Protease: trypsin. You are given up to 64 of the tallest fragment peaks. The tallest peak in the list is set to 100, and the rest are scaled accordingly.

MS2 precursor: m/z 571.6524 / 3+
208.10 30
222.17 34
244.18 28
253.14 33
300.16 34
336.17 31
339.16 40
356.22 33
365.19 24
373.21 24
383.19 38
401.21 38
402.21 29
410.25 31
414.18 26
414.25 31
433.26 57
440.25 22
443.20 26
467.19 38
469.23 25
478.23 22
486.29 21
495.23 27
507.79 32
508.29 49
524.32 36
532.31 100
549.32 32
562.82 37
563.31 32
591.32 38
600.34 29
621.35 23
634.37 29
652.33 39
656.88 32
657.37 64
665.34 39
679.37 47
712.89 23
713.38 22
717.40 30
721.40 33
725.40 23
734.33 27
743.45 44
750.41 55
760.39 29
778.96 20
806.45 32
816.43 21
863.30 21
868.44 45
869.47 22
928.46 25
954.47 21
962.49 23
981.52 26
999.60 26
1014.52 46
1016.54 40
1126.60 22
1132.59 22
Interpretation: TGIELGKPTHFTVNAK
ID confidence: 90%
PTMs: none
Molecular formula: C77H125N21O23
Error: +5.6 ppm
Bonds covered: 7 of 15
Neutral mass: 1711.935 Da
Residues whose order the peaks leave open: G2-I3, L5-K7, P8-T9, T12-K16
Peak labels:
208.10 30 ?
222.17 34 ?
244.18 28 ?
253.14 33 ?
300.16 34 ?
336.17 31 ?
339.16 40 ?
356.22 33 ?
365.19 24 ?
373.21 24 ?
383.19 38 b4-H2O
401.21 38 ?
402.21 29 ?
410.25 31 ?
414.18 26 ?
414.25 31 ?
433.26 57 ?
440.25 22 b9-H2O^2
443.20 26 ?
467.19 38 ?
469.23 25 ?
478.23 22 ?
486.29 21 ?
495.23 27 ?
507.79 32 ?
508.29 49 ?
524.32 36 ?
532.31 100 y5
549.32 32 ?
562.82 37 y10-H2O^2
563.31 32 y10-NH3^2
591.32 38 b11^2
600.34 29 ?
621.35 23 ?
634.37 29 ?
652.33 39 ?
656.88 32 y12^2
657.37 64 ?
665.34 39 ?
679.37 47 y6
712.89 23 y13-NH3^2
713.38 22 ?
717.40 30 ?
721.40 33 y13^2
725.40 23 ?
734.33 27 ?
743.45 44 ?
750.41 55 ?
760.39 29 ?
778.96 20 ?
806.45 32 y15^2
816.43 21 y7
863.30 21 ?
868.44 45 ?
869.47 22 ?
928.46 25 ?
954.47 21 ?
962.49 23 ?
981.52 26 ?
999.60 26 ?
1014.52 46 y9
1016.54 40 b10-H2O
1126.60 22 ?
1132.59 22 ?